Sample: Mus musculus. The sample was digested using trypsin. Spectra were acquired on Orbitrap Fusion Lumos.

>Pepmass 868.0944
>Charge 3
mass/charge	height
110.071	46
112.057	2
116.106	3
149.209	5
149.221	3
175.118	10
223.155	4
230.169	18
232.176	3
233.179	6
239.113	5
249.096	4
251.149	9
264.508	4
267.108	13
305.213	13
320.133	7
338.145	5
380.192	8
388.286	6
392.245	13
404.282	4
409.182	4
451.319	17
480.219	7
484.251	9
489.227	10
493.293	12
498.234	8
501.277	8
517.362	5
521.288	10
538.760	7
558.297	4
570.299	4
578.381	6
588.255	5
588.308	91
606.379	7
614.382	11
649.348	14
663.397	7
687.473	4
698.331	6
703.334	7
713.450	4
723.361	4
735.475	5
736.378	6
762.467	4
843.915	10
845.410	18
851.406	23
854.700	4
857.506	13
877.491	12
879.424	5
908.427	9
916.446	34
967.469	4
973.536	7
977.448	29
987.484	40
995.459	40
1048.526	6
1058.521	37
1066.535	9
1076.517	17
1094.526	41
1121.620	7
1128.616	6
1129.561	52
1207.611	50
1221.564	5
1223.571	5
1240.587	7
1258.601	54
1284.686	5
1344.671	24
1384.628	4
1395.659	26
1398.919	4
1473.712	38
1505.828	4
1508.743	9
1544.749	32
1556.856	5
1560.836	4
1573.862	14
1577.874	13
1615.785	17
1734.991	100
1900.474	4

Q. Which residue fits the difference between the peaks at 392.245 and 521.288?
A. A difference of 129.043 is observed; it matches glutamate (E), residue mass 129.043.

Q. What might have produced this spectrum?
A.
1) (tmtpro)-SEQSN(deam)GSVLHEAAAAAADSPAGTR: 0.99

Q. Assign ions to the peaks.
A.
y1 175.118
y5 501.277
y6 588.308
y7 703.334
y9 845.410
y10 916.446
y11 987.484
y12 1058.521
y13 1129.561
y14 1258.601
y15 1395.659
y15++ 698.331
y16 1508.743
b1 392.245
b2 521.288
b3 649.348
b4 736.378
b5 851.406
b6 908.427
b7 995.459
b8 1094.526
b9 1207.611
b10 1344.671
b11 1473.712
b12 1544.749
b13 1615.785
b14++ 843.915
y5-NH3 484.251
y6-H2O 570.299
y14-H2O 1240.587
b8-H2O 1076.517
a2 493.293
a7 967.469
a8 1066.535
int(LH-CO) 223.155
int(HE-CO) 239.113
int(HE-H2O) 249.096
int(LH) 251.149
int(HE) 267.108
int(HEA-H2O) 320.133
int(HEA) 338.145
int(LHE) 380.192
int(HEAA) 409.182
imm. H 110.071
whole tag 305.213

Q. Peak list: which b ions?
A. b1, b2, b3, b4, b5, b6, b7, b8, b9, b10, b11, b12, b13 and b14.